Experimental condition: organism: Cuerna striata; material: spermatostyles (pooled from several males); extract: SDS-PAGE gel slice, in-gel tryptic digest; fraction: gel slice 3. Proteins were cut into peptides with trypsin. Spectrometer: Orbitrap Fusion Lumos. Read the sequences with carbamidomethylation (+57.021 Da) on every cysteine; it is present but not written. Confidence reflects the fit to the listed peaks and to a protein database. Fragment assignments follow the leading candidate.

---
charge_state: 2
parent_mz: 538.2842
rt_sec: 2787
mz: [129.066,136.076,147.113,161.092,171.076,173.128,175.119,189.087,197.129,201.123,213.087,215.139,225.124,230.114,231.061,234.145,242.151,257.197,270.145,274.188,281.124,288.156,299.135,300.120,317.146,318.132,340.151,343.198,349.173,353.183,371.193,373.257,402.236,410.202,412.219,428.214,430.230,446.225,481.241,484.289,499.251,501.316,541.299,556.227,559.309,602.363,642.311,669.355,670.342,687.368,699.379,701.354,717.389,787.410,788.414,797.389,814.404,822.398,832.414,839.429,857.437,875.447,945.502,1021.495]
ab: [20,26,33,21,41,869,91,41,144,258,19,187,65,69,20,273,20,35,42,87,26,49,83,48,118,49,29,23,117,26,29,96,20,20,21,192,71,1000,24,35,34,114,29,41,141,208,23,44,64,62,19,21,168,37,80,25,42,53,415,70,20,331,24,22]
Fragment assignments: 147.113 y1; 234.145 y2; 349.173 y3; 446.225 y4; 559.309 y5; 687.368 y6; 788.414 y7; 875.447 y8; 201.123 b2; 288.156 b3; 428.214 y4-H2O; 541.299 y5-H2O; 669.355 y6-H2O; 670.342 y6-NH3; 857.437 y8-H2O; 270.145 b3-H2O; 371.193 b4-H2O; 499.251 b5-H2O; 173.128 a2; 161.092 int(ST-CO); 171.076 int(ST-H2O); 189.087 int(ST); 213.087 int(PN(deam)); 230.114 int(TQ); 242.151 int(QI); 299.135 int(STQ-H2O); 300.120 int(PN(deam)S); 317.146 int(STQ); 343.198 int(TQI); 430.230 int(LSTQ)
Putative peptide: SLSTQIPN(deam)SK
Est. probability: 99%
Mods: deamidation on N8
Molecular formula: C45H78N12O18
Monoisotopic mass: 1074.5557 Da
Error: -1.7 ppm
Matched intensity: 65%